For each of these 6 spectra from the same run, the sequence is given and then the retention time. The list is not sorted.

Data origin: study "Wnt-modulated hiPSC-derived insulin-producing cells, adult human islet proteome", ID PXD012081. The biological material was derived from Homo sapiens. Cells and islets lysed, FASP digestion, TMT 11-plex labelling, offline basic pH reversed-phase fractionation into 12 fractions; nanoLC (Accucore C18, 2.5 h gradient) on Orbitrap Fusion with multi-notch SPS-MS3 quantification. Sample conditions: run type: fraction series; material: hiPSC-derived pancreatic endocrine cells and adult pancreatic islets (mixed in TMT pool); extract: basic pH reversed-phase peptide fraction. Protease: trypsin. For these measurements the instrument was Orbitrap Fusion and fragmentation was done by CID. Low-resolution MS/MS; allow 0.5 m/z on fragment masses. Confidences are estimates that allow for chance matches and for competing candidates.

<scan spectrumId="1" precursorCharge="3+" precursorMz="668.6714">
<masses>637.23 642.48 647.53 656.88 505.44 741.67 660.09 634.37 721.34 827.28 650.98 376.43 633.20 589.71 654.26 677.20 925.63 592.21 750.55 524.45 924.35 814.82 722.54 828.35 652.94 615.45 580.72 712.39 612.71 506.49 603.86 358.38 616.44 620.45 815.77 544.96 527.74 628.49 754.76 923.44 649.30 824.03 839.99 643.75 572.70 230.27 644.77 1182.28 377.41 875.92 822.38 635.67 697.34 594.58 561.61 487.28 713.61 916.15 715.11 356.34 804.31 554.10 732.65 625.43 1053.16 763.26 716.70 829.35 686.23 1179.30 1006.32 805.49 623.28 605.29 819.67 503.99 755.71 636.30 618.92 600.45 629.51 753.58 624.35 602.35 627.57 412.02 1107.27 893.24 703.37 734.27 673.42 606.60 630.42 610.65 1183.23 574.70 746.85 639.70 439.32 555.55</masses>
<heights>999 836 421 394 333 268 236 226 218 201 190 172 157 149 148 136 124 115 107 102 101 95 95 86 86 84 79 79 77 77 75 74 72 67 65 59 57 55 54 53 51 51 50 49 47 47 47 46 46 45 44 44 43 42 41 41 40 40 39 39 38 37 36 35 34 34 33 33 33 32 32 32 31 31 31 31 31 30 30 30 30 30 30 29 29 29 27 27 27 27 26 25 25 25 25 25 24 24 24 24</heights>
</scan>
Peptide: (tmt)-QPWADPEETSEEK(tmt) - confident, 99%
Fragment matches:
m/z 376.43: y1
m/z 377.41: y1 M+1
m/z 505.44: y2
m/z 506.49: y2 M+1
m/z 589.71: y8²⁺
m/z 592.21: b8²⁺
m/z 633.20: b9-H2O²⁺
m/z 634.37: y3
m/z 642.48: b9²⁺
m/z 712.39: b4
m/z 721.34: y4
m/z 722.54: y4 M+1
m/z 750.55: b11²⁺
m/z 814.82: b12²⁺ or y12-H2O²⁺
m/z 822.38: y5
m/z 827.28: b5
m/z 828.35: b5 M+1
m/z 924.35: b6
RT (min): 51.6

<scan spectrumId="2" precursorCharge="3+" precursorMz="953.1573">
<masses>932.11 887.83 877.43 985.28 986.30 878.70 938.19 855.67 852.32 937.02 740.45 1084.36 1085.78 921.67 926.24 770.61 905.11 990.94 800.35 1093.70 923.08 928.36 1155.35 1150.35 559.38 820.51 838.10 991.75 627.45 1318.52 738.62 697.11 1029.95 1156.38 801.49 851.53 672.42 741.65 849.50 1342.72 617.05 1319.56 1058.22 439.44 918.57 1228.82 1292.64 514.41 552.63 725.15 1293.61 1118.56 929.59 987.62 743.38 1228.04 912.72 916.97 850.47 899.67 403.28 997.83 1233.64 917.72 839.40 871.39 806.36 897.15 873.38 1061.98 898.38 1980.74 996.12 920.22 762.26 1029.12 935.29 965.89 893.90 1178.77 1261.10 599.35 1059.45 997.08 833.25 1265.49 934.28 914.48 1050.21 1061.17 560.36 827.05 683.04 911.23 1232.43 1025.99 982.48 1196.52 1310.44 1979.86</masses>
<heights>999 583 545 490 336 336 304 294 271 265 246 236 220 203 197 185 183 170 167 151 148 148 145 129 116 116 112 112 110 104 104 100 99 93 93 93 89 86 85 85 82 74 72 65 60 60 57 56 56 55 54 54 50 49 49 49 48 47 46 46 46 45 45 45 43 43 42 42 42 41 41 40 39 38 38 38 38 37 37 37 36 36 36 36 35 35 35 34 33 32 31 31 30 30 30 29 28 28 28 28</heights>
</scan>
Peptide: (tmt)-VGQILHPEEC(cam)M(ox)YAVGQGALGVEVR - confident, 99%
Fragment matches:
m/z 403.28: y3
m/z 559.38: y5
m/z 560.36: y5 M+1
m/z 617.05: b9²⁺
m/z 627.45: b4
m/z 672.42: y6
m/z 697.11: b10²⁺
m/z 740.45: b5
m/z 743.38: y7
m/z 770.61: b11²⁺
m/z 800.35: y8
m/z 801.49: y8 M+1
m/z 849.50: a6
m/z 852.32: b12²⁺
m/z 877.43: b6
m/z 878.70: b13-H2O²⁺ or b13-NH3²⁺
m/z 887.83: b13²⁺
m/z 928.36: y9
m/z 937.02: b14²⁺
m/z 985.28: y10
m/z 986.30: y10 M+1
m/z 990.94: y18²⁺
m/z 1029.95: b16²⁺
m/z 1084.36: y11 or b18-H2O²⁺
m/z 1093.70: b18²⁺
m/z 1150.35: b19²⁺
m/z 1155.35: y12
m/z 1156.38: y12 M+1
m/z 1232.43: b9
m/z 1292.64: b22²⁺
m/z 1318.52: y13
m/z 1319.56: y13 M+1
m/z 1980.74: y18
RT (min): 135.0

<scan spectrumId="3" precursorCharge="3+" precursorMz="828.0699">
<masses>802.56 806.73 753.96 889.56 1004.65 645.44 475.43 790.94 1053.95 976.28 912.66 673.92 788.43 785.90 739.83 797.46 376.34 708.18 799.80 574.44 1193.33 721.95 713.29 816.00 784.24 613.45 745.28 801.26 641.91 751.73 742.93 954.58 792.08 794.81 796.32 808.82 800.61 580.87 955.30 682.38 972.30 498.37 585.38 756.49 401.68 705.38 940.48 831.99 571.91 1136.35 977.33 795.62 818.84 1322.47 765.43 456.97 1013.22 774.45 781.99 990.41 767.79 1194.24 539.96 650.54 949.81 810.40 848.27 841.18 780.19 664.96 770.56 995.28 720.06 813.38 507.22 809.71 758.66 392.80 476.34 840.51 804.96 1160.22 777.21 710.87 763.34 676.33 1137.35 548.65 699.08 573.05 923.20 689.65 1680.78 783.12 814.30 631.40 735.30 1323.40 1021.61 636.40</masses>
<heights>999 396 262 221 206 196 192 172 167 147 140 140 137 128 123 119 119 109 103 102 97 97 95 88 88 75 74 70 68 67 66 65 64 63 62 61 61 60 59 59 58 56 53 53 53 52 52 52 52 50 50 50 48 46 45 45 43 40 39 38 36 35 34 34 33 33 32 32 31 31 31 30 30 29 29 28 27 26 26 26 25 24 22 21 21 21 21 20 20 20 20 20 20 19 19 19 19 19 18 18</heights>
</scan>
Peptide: (tmt)-AM(ox)HQAQTM(ox)EGC(cam)SSPMVVK(tmt) - confident, 99%
Fragment matches:
m/z 376.34: y1
m/z 475.43: y2
m/z 476.34: y2 M+1
m/z 574.44: y3
m/z 585.38: b3
m/z 645.44: b9²⁺
m/z 673.92: b10²⁺
m/z 705.38: y4
m/z 713.29: b4
m/z 753.96: b11²⁺
m/z 784.24: b5
m/z 785.90: y12²⁺
m/z 788.43: b12-H2O²⁺
m/z 797.46: b12²⁺
m/z 802.56: y5
m/z 889.56: y6 or b14²⁺
m/z 912.66: b6
m/z 1004.65: b16²⁺
m/z 1053.95: b17²⁺
m/z 1680.78: b13
RT (min): 26.2

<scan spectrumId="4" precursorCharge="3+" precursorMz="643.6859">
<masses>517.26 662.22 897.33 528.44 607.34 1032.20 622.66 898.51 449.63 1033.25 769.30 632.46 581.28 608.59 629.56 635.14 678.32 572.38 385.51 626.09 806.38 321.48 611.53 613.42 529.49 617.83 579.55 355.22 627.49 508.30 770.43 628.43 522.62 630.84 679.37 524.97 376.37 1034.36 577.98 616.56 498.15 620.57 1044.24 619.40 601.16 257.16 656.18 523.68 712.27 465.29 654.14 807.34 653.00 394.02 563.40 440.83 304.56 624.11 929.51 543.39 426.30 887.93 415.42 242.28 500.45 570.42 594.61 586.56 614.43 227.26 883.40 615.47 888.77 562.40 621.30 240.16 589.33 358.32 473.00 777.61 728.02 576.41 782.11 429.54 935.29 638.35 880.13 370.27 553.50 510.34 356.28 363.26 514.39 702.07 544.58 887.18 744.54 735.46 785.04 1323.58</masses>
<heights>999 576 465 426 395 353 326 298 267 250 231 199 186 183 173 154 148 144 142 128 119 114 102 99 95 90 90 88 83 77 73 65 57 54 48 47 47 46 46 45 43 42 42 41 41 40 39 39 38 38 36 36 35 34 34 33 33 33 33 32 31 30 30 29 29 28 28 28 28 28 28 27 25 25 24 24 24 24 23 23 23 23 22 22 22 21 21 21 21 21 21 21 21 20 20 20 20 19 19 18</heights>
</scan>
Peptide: (tmt)-QGLLQQPEQAPFTSR - confident, 99%
Fragment matches:
m/z 358.32: b1
m/z 363.26: y3
m/z 517.26: y9²⁺
m/z 528.44: b3
m/z 529.49: b3 M+1
m/z 581.28: y10²⁺
m/z 607.34: y5
m/z 613.42: a4
m/z 617.83: b9-H2O²⁺ or b9-NH3²⁺
m/z 626.09: b9²⁺
m/z 662.22: b10²⁺
m/z 678.32: y6
m/z 679.37: y6 M+1
m/z 769.30: b5
m/z 770.43: b5 M+1
m/z 806.38: y7
m/z 807.34: y7 M+1
m/z 897.33: b6
m/z 898.51: b6 M+1
m/z 935.29: y8
m/z 1032.20: y9
m/z 1033.25: y9 M+1
RT (min): 83.6

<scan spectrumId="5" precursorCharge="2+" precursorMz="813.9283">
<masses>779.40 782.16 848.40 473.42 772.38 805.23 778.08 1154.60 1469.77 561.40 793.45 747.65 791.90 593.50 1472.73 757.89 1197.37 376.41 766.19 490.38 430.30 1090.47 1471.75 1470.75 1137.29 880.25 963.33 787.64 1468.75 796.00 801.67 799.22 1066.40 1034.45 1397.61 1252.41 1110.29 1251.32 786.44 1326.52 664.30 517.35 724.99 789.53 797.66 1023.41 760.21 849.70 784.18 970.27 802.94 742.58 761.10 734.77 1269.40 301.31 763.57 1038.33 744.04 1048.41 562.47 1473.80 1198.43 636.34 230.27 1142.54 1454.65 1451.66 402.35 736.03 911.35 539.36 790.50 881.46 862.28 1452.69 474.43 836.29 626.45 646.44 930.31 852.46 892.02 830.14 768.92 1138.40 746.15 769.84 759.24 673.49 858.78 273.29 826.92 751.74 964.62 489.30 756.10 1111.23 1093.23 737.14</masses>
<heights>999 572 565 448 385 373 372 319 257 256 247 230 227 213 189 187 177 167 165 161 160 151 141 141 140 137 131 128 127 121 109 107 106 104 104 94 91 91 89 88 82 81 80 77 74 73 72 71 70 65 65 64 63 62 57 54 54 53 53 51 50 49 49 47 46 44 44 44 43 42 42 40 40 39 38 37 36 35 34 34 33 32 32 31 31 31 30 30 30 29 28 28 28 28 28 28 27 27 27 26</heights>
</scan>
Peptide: (tmt)-AESFDTWANK(tmt) - confident, 99%
Fragment matches:
m/z 273.29: a1
m/z 301.31: b1
m/z 376.41: y1
m/z 402.35: a2
m/z 430.30: b2
m/z 473.42: y6-H2O²⁺ or y2-NH3
m/z 489.30: a3
m/z 490.38: y2
m/z 517.35: b3
m/z 561.40: y3
m/z 562.47: y3 M+1
m/z 636.34: a4
m/z 646.44: b4-H2O
m/z 664.30: b4
m/z 747.65: y4
m/z 779.40: b5
m/z 805.23: p-H2O²⁺
m/z 848.40: y5
m/z 852.46: a6
m/z 880.25: b6
m/z 963.33: y6
m/z 1048.41: b7-H2O
m/z 1066.40: b7
m/z 1326.52: y9
RT (min): 76.4

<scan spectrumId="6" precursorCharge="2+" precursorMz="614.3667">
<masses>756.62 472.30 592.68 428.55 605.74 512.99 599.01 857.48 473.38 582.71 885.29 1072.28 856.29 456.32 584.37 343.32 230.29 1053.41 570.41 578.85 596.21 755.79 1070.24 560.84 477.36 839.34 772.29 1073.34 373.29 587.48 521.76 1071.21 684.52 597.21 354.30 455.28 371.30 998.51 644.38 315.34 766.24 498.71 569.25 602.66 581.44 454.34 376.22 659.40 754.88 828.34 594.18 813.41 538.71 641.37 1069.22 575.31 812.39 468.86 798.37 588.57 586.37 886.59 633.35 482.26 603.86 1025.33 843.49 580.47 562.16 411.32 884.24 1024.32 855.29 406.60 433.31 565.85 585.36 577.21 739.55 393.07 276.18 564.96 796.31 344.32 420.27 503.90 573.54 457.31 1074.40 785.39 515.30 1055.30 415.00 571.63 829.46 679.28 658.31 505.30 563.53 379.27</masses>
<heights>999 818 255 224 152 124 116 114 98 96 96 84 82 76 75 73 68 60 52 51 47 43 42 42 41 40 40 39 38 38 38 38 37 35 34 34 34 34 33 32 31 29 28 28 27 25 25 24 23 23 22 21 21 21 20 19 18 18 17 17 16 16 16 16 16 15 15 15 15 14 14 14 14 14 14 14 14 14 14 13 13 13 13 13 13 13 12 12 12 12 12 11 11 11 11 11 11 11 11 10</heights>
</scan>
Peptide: (tmt)-LLQGDTPVR - confident, 99%
Fragment matches:
m/z 315.34: a1
m/z 343.32: b1
m/z 354.30: y3-NH3
m/z 371.30: y3
m/z 428.55: a2
m/z 454.34: y4-H2O
m/z 455.28: y4-NH3
m/z 456.32: b2
m/z 457.31: b2 M+1
m/z 472.30: y4
m/z 473.38: y4 M+1
m/z 569.25: y5-H2O
m/z 584.37: b3
m/z 585.36: b3 M+1
m/z 641.37: b4
m/z 644.38: y6
m/z 756.62: b5
m/z 772.29: y7
m/z 839.34: b6-H2O
m/z 857.48: b6
m/z 885.29: y8
RT (min): 43.4